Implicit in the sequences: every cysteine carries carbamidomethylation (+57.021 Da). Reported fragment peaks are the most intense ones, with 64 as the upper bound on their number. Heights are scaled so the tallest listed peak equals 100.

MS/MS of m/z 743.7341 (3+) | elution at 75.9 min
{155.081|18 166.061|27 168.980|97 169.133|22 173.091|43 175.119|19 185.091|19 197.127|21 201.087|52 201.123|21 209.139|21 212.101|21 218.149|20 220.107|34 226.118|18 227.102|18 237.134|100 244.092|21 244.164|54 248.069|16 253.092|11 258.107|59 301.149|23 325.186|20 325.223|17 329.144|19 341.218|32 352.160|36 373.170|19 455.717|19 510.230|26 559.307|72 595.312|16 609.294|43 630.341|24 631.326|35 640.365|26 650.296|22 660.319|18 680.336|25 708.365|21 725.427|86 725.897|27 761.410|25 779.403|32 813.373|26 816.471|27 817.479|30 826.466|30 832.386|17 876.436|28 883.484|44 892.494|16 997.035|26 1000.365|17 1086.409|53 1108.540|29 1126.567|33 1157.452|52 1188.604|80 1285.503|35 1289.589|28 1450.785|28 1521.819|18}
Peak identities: {"209.139": "a(2)", "237.134": "b(2)", "325.186": "internal-GPVA", "325.223": "internal-PVK", "341.218": "internal-AVVA", "352.160": "b(3)", "373.170": "internal-DSAV", "510.230": "b(5)", "559.307": "y(5)", "609.294": "b(6)", "630.341": "y(6)", "708.365": "b(7)", "725.897": "y(14)(2+)", "761.410": "y(15)(2+)", "779.403": "b(8)", "826.466": "y(8)", "883.484": "y(9)", "997.035": "y(20)(2+)", "1126.567": "y(11)", "1450.785": "y(14)", "1521.819": "y(15)"}
Best match: VHDSAVVAPVKNQ[+0.9840]GPVAPESVK
Probability correct: 0.50
Alternatives: VHDSAVVAPVKN[+0.9840]QGPVAPESVK - 0.45

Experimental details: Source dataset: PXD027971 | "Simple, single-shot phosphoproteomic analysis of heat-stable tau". Organisms in this study: Macaca mulatta and Rattus norvegicus. Sample conditions: material: dorsolateral prefrontal cortex; time: 15.5 years of age; age group: young; extract: heat-stable fraction, total lysate (unenriched). Proteolytic enzyme: trypsin. The experiment used Q Exactive as its mass spectrometer.